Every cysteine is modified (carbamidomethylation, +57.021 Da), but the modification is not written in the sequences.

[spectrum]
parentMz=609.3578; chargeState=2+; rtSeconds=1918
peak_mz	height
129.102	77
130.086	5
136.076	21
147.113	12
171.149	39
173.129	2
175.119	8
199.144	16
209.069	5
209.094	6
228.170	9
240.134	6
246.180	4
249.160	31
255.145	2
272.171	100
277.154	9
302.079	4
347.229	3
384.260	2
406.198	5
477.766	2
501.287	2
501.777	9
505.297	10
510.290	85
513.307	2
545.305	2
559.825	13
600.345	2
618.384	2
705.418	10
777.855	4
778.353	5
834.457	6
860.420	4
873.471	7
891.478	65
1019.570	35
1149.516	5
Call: VVKGESIGTTVK, probability 0.99
PTMs: none; Molecular formula: C53H96N14O18; Intensity explained: 65%; From protein: Uridylate kinase (pyrH, A0A3Q8CDF1); Position in protein: 227-238; Taxon: Liquorilactobacillus hordei; Stretches of unproven order: G8-T9
Peak labels: 510.290 -> y(10)^2+, 129.102 -> y(1)-H2O, 891.478 -> y(9), 171.149 -> a(2), 1019.570 -> y(10), 199.144 -> b(2), 559.825 -> y(11)^2+, 147.113 -> y(1), 505.297 -> y(5), 705.418 -> y(7), 501.777 -> y(10)-NH3^2+, 228.170 -> y(2)-H2O, 873.471 -> y(9)-H2O, 834.457 -> y(8), 130.086 -> y(1)-NH3, 246.180 -> y(2), 347.229 -> y(3), 513.307 -> b(5), 600.345 -> b(6), 618.384 -> y(6), 384.260 -> b(4), 477.766 -> b(10)-H2O^2+, 501.287 -> y(10)-H2O^2+

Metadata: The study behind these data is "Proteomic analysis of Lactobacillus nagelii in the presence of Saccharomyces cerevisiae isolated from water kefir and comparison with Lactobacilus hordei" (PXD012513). The sample: organism: Liquorilactobacillus hordei; strain: TMW 1.1822; material: whole culture cells; treatment: none (single culture); time: 10 hour; medium: water kefir medium. The proteins were cleaved with trypsin. Mass spectrometer: Q Exactive HF. Fragmentation method: HCD.